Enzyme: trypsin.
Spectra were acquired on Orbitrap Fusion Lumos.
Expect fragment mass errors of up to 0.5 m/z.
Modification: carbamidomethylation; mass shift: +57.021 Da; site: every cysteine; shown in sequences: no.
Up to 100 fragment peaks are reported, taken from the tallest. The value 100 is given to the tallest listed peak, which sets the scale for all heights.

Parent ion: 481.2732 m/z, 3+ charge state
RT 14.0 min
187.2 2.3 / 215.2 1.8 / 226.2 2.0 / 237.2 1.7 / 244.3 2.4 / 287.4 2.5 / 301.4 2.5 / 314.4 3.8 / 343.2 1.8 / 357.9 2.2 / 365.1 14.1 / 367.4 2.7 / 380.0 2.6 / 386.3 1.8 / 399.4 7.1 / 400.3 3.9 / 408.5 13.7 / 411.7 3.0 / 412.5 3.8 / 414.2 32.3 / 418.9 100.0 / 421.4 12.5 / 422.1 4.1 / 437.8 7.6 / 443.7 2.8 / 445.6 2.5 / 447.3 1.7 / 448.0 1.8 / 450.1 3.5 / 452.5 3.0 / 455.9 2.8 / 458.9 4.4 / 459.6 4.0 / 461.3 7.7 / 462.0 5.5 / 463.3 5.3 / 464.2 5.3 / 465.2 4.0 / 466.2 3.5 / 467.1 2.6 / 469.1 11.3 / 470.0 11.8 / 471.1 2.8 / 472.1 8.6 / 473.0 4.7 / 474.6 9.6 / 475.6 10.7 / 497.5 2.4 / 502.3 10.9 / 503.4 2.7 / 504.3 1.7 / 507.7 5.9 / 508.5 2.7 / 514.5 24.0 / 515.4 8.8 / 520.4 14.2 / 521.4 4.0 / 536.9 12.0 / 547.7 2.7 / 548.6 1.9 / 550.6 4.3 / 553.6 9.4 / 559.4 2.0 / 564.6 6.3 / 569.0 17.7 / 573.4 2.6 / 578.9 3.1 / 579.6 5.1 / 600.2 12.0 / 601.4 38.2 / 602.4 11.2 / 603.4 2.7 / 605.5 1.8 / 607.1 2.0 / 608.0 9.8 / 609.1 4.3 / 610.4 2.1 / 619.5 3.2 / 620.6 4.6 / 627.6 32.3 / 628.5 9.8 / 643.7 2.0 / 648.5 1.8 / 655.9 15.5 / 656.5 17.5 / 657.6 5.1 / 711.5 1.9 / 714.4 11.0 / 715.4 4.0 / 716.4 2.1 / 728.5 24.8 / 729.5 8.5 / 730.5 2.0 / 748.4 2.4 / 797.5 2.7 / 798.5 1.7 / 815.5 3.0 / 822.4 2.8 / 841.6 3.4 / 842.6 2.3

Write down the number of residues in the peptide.
Its length is 13 residues.

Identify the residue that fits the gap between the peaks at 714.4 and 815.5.
The gap amounts to 101.1; the matching residue is threonine (T) at residue mass 101.0.

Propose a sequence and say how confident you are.
RGCAGVITLNRPK
Probability: 99%

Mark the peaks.
244.3 [y2]; 365.1 [y6^2+]; 408.5 [b8^2+]; 421.4 [y7^2+]; 475.6 [p-H2O^3+]; 502.3 [b5]; 503.4 [b5 isotope]; 514.5 [y4]; 515.4 [y4 isotope]; 600.2 [b11^2+]; 601.4 [b6]; 602.4 [b6 isotope]; 627.6 [y5]; 628.5 [y5 isotope]; 714.4 [b7]; 715.4 [b7 isotope]; 728.5 [y6]; 729.5 [y6 isotope]; 815.5 [b8]; 841.6 [y7]; 842.6 [y7 isotope]

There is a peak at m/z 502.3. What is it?
The ion observed at m/z 502.3 is b5. It represents the first 5 residues (RGCAG), charge 1+.

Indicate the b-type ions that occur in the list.
b5, b6, b7, b8 and b11.